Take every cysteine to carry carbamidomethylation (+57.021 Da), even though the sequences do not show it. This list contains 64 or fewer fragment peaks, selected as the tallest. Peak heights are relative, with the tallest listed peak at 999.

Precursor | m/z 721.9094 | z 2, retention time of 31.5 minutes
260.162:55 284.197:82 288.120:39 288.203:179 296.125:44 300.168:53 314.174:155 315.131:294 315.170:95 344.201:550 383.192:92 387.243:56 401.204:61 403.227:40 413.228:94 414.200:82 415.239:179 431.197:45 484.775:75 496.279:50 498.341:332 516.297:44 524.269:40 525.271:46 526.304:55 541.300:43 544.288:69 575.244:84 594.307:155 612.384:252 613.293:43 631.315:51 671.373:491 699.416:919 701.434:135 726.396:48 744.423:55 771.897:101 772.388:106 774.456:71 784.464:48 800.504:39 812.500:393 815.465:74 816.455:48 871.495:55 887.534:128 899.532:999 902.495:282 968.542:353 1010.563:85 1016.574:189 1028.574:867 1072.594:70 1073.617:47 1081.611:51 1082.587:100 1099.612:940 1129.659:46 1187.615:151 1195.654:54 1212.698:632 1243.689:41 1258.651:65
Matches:
  MVLAESISNPLLR - 0.90
Formula: C63H111N17O19S
Calculated mass: 1441.7963 Da
Mass error: +5.5 ppm
Bonds covered: 9 of 12
From protein: Cys/Met metabolism PLP-dependent enzyme (MXAN_1955, Q1DAY0)
Species: Myxococcus xanthus
Order not shown by the fragments: M1-V2, P10-L11, L12-R13
Peaks accounted for:
288.203 → y2
498.341 → y4
612.384 → y5
699.416 → y6
812.500 → y7
899.532 → y8
1028.574 → y9
1099.612 → y10
1212.698 → y11
344.201 → b3
415.239 → b4
631.315 → b6
1010.563 → y9-H2O
1081.611 → y10-H2O
1082.587 → y10-NH3
541.300 → y10-H2O++
387.243 → a4
284.197 → VLA internal
288.120 → AES internal
314.174 → LAE internal
401.204 → LAES internal
Probably co-isolated: NAEVPLPSEFNPSIPQGLEK (3+), giving b3 315.131, b4 414.200, y6 671.373, y8 871.495, y9 968.542

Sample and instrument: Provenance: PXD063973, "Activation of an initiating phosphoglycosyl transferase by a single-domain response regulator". The sample analysed here came from Myxococcus xanthus DK 1622. Experimental condition: strain: DK1622 background; material: cells. The protein sample was treated with trypsin for digestion. Fragmentation was carried out by HCD, with Orbitrap Exploris 480 as the instrument.